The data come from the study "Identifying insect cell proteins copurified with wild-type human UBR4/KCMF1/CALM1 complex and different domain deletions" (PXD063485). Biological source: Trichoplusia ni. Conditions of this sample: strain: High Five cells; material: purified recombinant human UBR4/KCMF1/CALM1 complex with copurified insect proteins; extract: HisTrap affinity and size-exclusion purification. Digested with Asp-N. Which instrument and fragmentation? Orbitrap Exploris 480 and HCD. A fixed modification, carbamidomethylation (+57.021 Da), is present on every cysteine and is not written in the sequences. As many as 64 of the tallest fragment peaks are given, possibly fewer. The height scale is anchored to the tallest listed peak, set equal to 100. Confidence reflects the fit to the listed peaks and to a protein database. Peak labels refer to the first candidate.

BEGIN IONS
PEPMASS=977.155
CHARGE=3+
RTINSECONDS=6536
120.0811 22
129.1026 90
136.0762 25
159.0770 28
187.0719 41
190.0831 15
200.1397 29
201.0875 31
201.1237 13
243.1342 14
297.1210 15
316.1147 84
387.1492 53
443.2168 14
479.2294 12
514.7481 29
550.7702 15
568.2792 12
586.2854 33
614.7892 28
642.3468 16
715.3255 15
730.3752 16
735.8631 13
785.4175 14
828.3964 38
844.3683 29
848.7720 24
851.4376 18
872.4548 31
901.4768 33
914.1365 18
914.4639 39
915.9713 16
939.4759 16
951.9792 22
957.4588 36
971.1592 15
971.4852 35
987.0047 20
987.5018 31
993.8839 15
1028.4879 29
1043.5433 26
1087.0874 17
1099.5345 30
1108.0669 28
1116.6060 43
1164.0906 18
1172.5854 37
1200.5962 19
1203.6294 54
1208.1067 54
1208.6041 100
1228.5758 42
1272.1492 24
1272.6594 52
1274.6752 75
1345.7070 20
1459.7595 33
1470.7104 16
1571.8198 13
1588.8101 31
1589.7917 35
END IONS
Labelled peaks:
y2 +NG: 190.08
y8: 901.48
y10 +SK: 1116.61
y11 +S: 1203.63
y12 +A: 1274.68
y13 +A: 1345.71
y14 +N: 1459.76
y14++: 730.38
y15 +E: 1588.81
y16++ +I: 851.44
y17++ +E: 915.97
y19++ +AA: 987.00
y20++ +I: 1043.54
y21++ +E: 1108.07
y22++ +E: 1172.59
y23++ +A: 1208.11
y24++ +K: 1272.15
b2 +DA: 187.07
b3 +E: 316.11
b4 +A: 387.15
b6 +KA: 586.29
b7 +E: 715.33
b8 +E: 844.37
b9 +I: 957.46
b9++: 479.23
b10 +A: 1028.49
b10++: 514.75
b11 +A: 1099.53
b12 +E: 1228.58
b12++: 614.79
b14 +IE: 1470.71
b14++: 735.86
b16++ +NA: 828.40
y22-NH3++: 1164.09
b6-H2O: 568.28
a2: 159.08
p-H2O+++: 971.16
p-NH3+++: 971.49
int AK: 200.14
int AE: 201.09
int EI: 243.13
int AEEI: 443.22
y19++ 13C: 987.50
y23++ 13C: 1208.60
y24++ 13C: 1272.66
Candidate: DAEAKAEEIAAEIENAASSKARIELENG
Est. probability: 99%
Close rivals: -
Modified residues: none; Backbone bonds with an ion: 19 of 27; From protein: Ataxin-2-like protein (LOC113495904, A0A7E5VQT9); Position in protein: 217-244; Organism: Trichoplusia ni